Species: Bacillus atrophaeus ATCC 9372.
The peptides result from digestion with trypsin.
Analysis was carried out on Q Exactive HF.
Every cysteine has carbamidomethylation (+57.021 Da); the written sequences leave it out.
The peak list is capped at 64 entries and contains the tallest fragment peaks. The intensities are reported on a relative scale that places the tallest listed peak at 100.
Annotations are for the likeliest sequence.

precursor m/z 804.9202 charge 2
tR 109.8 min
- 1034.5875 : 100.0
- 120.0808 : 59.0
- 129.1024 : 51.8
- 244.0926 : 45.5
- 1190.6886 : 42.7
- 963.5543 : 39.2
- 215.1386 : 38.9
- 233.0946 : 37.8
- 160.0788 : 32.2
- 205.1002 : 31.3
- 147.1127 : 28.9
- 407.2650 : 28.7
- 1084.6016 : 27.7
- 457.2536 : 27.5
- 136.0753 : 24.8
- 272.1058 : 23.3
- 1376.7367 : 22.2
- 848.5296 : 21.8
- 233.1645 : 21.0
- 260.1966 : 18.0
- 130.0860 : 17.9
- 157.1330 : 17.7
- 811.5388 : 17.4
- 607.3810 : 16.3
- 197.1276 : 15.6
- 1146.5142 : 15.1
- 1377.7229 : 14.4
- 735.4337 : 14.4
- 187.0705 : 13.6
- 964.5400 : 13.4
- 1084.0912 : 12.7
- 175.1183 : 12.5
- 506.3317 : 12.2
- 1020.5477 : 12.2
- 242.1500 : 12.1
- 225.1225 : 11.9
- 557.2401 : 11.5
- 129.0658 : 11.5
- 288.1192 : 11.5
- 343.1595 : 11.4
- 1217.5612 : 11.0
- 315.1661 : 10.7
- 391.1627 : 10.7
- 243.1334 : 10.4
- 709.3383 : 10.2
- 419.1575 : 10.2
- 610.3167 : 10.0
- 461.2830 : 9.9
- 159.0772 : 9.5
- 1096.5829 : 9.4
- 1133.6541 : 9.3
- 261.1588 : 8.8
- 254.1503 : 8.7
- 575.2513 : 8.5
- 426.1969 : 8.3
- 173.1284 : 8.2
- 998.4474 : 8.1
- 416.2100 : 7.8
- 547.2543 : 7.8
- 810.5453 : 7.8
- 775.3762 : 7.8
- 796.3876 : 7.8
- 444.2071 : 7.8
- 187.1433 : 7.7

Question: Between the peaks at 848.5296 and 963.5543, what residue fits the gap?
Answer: Measured gap 115.0247 versus residue mass 115.0269: a match to aspartate (D).

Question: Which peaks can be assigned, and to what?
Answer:
m/z 1034.5875: y(9)
m/z 120.0808: imm F
m/z 129.1024: y(1)-H2O
m/z 244.0926: internal GEG
m/z 1190.6886: y(11)
m/z 963.5543: y(8)
m/z 233.0946: b(2)
m/z 205.1002: a(2)
m/z 147.1127: y(1)
m/z 407.2650: y(3)
m/z 272.1058: b(3)-H2O
m/z 1376.7367: y(13)
m/z 848.5296: y(7)
m/z 233.1645: internal FL-CO
m/z 260.1966: y(2)
m/z 130.0860: y(1)-NH3
m/z 607.3810: y(5)
m/z 735.4337: y(6)
m/z 187.0705: internal GE
m/z 506.3317: y(4)
m/z 242.1500: internal LQ
m/z 557.2401: b(6)-H2O
m/z 288.1192: internal TGE
m/z 343.1595: internal GEGV
m/z 391.1627: a(4)
m/z 419.1575: b(4)
m/z 159.0772: internal TG
m/z 1133.6541: y(10)
m/z 261.1588: internal FL
m/z 575.2513: b(6)
m/z 547.2543: a(6)

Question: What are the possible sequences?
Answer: MTGEGVADLQTVFLK
Assignment confidence: confident

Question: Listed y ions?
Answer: y1, y2, y3, y4, y5, y6, y7, y8, y9, y10, y11 and y13.

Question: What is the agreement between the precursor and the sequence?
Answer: +1.8 ppm, based on a calculated m/z of 804.9187.

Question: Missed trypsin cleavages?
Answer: There are none.

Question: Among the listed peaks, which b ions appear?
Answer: b2, b4 and b6.